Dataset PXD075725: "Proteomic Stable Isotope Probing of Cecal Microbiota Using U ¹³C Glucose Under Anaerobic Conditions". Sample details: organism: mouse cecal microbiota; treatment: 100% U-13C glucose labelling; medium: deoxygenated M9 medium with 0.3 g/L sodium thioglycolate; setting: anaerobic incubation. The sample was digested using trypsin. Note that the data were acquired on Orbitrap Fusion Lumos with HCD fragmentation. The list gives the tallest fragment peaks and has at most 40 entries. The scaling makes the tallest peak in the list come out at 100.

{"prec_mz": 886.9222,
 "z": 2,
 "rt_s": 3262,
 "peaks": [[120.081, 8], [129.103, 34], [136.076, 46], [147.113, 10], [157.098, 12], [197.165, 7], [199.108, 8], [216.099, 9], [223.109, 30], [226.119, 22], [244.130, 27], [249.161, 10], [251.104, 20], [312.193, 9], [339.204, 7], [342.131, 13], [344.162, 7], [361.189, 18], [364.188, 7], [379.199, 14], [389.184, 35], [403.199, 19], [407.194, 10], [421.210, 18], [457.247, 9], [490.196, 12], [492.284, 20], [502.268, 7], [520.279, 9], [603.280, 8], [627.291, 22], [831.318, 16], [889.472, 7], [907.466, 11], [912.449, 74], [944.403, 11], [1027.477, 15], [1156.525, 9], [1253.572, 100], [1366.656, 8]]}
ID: GVSYLPEDPNYDLYK
Assignment confidence: 99%
Calculated monoisotopic mass: 1771.8305 Da
Explained intensity: 76%
Precursor neutral mass: 1771.830 Da
Peak annotations:
- a2, 129.103
- imm Y, 136.076
- y1, 147.113
- b2, 157.098
- internal SY-CO, 223.109
- b3-H2O, 226.119
- b3, 244.130
- internal SY, 251.104
- internal PED, 342.131
- internal SYL, 364.188
- a4, 379.199
- b4-H2O, 389.184
- b4, 407.194
- internal DPNY, 490.196
- a5, 492.284
- b5-H2O, 502.268
- b5, 520.279
- internal PNYDL, 603.280
- y10(2+), 627.291
- y7, 912.449
- y8, 1027.477
- y9, 1156.525
- y10, 1253.572
- y11, 1366.656